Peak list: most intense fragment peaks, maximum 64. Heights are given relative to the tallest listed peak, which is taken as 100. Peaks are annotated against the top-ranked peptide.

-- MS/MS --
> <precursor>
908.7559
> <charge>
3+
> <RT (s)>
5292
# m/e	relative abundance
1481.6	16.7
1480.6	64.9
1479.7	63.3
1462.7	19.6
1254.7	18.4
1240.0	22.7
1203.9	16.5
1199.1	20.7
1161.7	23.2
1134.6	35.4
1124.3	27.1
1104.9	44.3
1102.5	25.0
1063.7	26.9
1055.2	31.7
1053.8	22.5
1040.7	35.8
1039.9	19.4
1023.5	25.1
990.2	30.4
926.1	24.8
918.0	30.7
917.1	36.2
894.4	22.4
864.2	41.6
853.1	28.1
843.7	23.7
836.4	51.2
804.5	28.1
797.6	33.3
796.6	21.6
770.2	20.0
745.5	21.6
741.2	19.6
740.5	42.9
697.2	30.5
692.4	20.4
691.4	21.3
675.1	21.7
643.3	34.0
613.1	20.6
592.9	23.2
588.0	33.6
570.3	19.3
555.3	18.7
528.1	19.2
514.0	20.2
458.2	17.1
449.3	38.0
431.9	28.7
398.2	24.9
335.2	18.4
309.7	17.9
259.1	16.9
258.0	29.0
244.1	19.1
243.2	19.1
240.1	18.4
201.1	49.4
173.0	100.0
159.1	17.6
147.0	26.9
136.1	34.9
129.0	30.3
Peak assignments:
m/z 147.0: y1 +K
m/z 335.2: y3 +GM
m/z 449.3: y4 +N
m/z 691.4: y6 +EI
m/z 804.5: y7 +I
m/z 1104.9: y9 +HY
m/z 1479.7: y12 +PMF
m/z 740.5: y12^2
m/z 926.1: y15^2 +EEL
m/z 990.2: y16^2 +E
m/z 1055.2: y17^2 +E
m/z 201.1: b2 +SL
m/z 458.2: b4 +QE
m/z 745.5: b7 +SAE
m/z 129.0: y1-H2O
m/z 173.0: a2
m/z 136.1: immonium Y
m/z 1480.6: y12 M+1
Sequence: SLQESAEEEELPMFHYIEINGMK
Certainty: 99%
Close rivals: none in contention
Molecular formula: C119H182N28O41S2 | Share of listed intensity explained: 38% | Bonds covered: 12 of 22 | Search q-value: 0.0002 | Measured neutral mass: 2723.246 Da

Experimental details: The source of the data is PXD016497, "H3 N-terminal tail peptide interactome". The sample is from Xenopus laevis. enzyme=trypsin. Mass spectrometer: Orbitrap Fusion. Fragmentation method: HCD. Low-resolution MS/MS; allow 0.5 m/z on fragment masses.